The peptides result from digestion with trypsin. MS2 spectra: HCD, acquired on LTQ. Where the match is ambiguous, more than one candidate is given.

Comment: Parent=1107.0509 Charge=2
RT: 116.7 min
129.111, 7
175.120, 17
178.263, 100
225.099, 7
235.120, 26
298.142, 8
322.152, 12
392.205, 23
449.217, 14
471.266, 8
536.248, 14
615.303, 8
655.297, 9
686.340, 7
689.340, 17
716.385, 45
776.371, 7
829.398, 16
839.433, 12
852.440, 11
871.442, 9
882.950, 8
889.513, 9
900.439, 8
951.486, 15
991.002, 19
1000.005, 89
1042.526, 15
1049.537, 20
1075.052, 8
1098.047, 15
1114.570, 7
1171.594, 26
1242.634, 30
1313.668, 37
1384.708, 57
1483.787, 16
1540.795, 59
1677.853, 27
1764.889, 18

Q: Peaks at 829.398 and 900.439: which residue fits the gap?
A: The difference is 71.041, which corresponds to alanine (A), residue mass 71.037.

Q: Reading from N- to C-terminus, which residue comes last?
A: It is arginine (R).

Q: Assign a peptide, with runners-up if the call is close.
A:
1. DVPHSHGVAAAGYVASWYAVR [confident]

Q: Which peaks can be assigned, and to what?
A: 175.120 (y(1)), 225.099 (HS internal), 235.120 (PH internal), 322.152 (PHS internal), 449.217 (b(4)), 536.248 (b(5)), 615.303 (PHSHGV internal), 655.297 (b(6)-H2O), 829.398 (b(8)), 839.433 (y(16)++), 852.440 (y(7)), 882.950 (y(17)++), 900.439 (b(9)), 991.002 (y(19)-H2O++), 1000.005 (y(19)++), 1049.537 (y(20)++), 1098.047 (precursor-H2O++), 1114.570 (y(9)), 1171.594 (y(10)), 1242.634 (y(11)), 1313.668 (y(12)), 1384.708 (y(13)), 1483.787 (y(14)), 1540.795 (y(15)), 1677.853 (y(16)), 1764.889 (y(17))

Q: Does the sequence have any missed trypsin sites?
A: Zero.

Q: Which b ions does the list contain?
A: b4, b5, b8 and b9.